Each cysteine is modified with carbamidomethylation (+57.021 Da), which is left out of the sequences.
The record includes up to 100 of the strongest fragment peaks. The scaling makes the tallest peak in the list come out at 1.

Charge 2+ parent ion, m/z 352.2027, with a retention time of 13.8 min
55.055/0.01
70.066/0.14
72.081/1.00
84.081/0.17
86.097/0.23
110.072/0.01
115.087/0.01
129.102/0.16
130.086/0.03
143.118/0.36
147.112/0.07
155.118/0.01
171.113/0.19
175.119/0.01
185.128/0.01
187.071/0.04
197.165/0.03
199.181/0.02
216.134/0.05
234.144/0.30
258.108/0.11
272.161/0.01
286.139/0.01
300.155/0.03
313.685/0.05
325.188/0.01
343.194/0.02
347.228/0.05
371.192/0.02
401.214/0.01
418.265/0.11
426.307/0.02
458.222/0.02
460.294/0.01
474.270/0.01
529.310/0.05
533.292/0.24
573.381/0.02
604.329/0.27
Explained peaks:
72.08 imm V
84.08 imm K-NH3
86.10 imm L/I
129.10 y1-H2O+
130.09 y1-NH3+
143.12 a2+
147.11 y1+
171.11 b2+
185.13 internal-AI
187.07 internal-AD
216.13 y2-H2O+
234.14 y2+
258.11 internal-ADA
272.16 internal-AIS
286.14 b3+
300.16 internal-DAI
343.19 precursor-H2O++
347.23 y3+
371.19 internal-ADAI
418.27 y4+
533.29 y5+
604.33 y6+
Proposed sequence: VADAISK
Confidence: 99%
Modified residues: none; Elemental formula: C30H54N8O11; Calculated monoisotopic mass: 702.3912 Da; Error: -0.5 ppm; Bond coverage: 6 of 6; Residues whose order the peaks leave open: none

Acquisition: Origin (species): Nasonia vitripennis. Cleaved with trypsin. Instrument = Q Exactive HF.